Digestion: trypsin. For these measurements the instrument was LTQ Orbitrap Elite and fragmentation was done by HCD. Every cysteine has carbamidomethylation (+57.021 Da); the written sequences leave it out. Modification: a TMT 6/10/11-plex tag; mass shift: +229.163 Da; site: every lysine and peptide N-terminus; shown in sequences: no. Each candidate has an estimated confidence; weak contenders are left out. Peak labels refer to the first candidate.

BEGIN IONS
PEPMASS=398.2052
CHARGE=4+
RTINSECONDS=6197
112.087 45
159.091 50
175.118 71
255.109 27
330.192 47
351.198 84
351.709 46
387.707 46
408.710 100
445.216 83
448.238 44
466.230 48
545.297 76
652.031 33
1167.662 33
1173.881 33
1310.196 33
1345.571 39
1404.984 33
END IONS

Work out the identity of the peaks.
408.71 is y6++, 351.20 is y5++, 445.22 is b6++, 545.30 is y4, 175.12 is y1, 159.09 is imm(W), 466.23 is y7++, 330.19 is b4++, 387.71 is b5++, 112.09 is imm(R-NH3), 448.24 is y3

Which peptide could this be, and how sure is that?
RGTDDDRPSWR, 99%

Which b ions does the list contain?
b4, b5 and b6.